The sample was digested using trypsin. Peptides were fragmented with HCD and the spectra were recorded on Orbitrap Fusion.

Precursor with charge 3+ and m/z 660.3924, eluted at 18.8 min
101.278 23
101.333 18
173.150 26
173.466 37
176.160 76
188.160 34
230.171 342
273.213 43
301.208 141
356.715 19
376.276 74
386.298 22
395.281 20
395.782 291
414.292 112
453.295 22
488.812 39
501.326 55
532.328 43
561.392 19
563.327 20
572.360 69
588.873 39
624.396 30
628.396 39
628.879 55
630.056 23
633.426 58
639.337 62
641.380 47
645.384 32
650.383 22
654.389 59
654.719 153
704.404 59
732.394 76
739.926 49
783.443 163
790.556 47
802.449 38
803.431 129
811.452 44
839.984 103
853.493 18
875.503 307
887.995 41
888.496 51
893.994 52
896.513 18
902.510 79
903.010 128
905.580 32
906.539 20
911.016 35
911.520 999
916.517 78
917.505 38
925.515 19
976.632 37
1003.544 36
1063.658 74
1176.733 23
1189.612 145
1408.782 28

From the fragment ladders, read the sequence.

Precursor: m/z 660.3924; charge: 3+; neutral mass: 1978.155 Da.

The y ions, taken from the C-terminus, build up from water plus a proton (19.018):
y1 376.276: +357.258 = K(+229.16)
y? 905.580: +529.304 = a gap of unknown composition
y? 976.632: +71.052 = A
y? 1063.658: +87.026 = S
y? 1176.733: +113.075 = L/I
Taking the last y ion from MH+ leaves 802.43 = a gap of unknown composition

From the N-terminus, the b series, with one proton (1.007) as its origin:
b1 301.208: +300.201 = A with the terminal +229.16
b2 414.292: +113.084 = L/I
b3 501.326: +87.034 = S
b4 572.360: +71.034 = A
b5 732.394: +160.034 = C(+57.02)
b6 803.431: +71.037 = A
b7 916.517: +113.086 = L/I
b8 1003.544: +87.027 = S

Combined: (+229.16)-ALSAC(+57.02)ALSA[gap 529.304]K(+229.16). These steps give only the mass of each gap. L is written for L/I.

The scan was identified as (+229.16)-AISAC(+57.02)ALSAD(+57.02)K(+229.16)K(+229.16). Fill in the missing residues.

The gap of 529.304 is D(+57.02)K(+229.16), calculated 529.306.
Calculated mass 1978.149 Da; observed 1978.155 Da.

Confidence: 0.90
Labelled peaks:
* 230.171 = whole tag
* 783.443 = y10^2+
* 654.719 = precursor-17^3+
* 301.208 = b1
* 803.431 = b6
* 414.292 = b2
* 839.984 = y11^2+
* 916.517 = b7
* 732.394 = b5
* 376.276 = y1
* 1063.658 = y5
* 572.360 = b4
* 654.389 = precursor-18^3+
* 704.404 = y8^2+
* 501.326 = b3
* 739.926 = y9^2+
* 532.328 = y5^2+
* 273.213 = a1
* 588.873 = y6^2+
* 488.812 = y4^2+
* 802.449 = b11^2+
* 976.632 = y4
* 1003.544 = b8
* 905.580 = y3
* 624.396 = y7^2+
* 1176.733 = y6
* 453.295 = y3^2+
* 386.298 = a2